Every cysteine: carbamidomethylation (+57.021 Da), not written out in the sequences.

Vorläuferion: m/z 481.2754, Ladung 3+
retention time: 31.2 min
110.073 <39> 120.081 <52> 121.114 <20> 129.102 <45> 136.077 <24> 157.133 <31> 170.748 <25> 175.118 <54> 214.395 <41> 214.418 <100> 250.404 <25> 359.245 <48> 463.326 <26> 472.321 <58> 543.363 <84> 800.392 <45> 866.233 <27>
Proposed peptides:
1. VSARPSDSVAIALR (0.90)
Molecular formula: C61H108N20O20 | Monoisotopic mass: 1440.8049 Da | Mass error: -0.4 ppm | Explained intensity: 39% | Backbone bonds with an ion: 5 of 13 | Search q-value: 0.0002 | Protein's organism: Mycobacterium tuberculosis | Neutral mass: 1440.804 Da | Residues the ladder does not order: V1-S8, A12-L13
Assignments: 175.118 -> y1 | 359.245 -> y3 | 472.321 -> y4 | 543.363 -> y5 | 800.392 -> b8

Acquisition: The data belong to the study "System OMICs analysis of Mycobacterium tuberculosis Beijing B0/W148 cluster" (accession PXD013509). Biological source: Mycobacterium tuberculosis. Cells grown statically in Middlebrook 7H9 with OADC, bead-beating lysis, SDS/DTT, 1D SDS-PAGE, in-gel trypsin digestion (fractionated or total load), C18 cleanup; nano-LC C18 with Q Exactive HF, data-dependent top-25 HCD. Experimental condition: material: cells; medium: Middlebrook 7H9 with OADC; extract: whole-cell lysate, in-gel trypsin digest. The proteins had been digested by trypsin.